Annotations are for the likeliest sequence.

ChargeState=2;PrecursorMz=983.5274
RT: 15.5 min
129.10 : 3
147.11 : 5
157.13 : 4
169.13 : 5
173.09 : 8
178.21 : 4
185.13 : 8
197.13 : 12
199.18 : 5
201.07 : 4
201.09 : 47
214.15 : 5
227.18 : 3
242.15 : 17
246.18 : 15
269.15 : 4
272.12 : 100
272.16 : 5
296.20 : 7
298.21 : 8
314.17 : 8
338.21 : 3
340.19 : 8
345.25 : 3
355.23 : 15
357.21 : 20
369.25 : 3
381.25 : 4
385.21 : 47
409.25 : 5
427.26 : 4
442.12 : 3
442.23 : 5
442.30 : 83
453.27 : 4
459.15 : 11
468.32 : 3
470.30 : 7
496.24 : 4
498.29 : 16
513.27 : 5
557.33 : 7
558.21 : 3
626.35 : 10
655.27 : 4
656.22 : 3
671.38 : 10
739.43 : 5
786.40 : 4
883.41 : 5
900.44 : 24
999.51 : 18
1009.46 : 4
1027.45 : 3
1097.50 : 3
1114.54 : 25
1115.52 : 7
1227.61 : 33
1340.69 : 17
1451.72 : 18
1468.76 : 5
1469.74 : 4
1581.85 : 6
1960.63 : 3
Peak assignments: y1-H2O (129.10), y1 (147.11), internal AL-CO (157.13), internal PV-CO (169.13), a2 (173.09), internal AL (185.13), internal PV (197.13), internal LI-CO (199.18), b2 (201.09), internal IQ-CO (214.15), internal LI (227.18), internal IQ (242.15), y2 (246.18), b3 (272.12), internal PVV (296.20), internal ALI (298.21), internal EAL (314.17), y3 (345.25), internal LIQ (355.23), a4 (357.21), b4 (385.21), internal EALI (427.26), internal LDVN (442.23), y4 (442.30), internal NDND (459.15), internal LIQL (468.32), a5 (470.30), b5 (498.29), y5 (557.33), b6 (626.35), y6 (671.38), b7 (739.43), y7 (786.40), y8-NH3 (883.41), y8 (900.44), y9 (999.51), y10-NH3 (1097.50), y10 (1114.54), y11 (1227.61), y12 (1340.69), y13 (1468.76), y14 (1581.85)
Putative peptide: AEALIQLLDVNDNDPVVK (near certain)
Modifications: none
Error: -0.8 ppm
Matched intensity: 86%
Measured neutral mass: 1965.040 Da
Stretches of unproven order: A1-E2

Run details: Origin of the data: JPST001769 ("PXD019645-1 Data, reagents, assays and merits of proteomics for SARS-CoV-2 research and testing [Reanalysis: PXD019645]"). Proteolysis was carried out with trypsin. Data acquired on Orbitrap Fusion Lumos.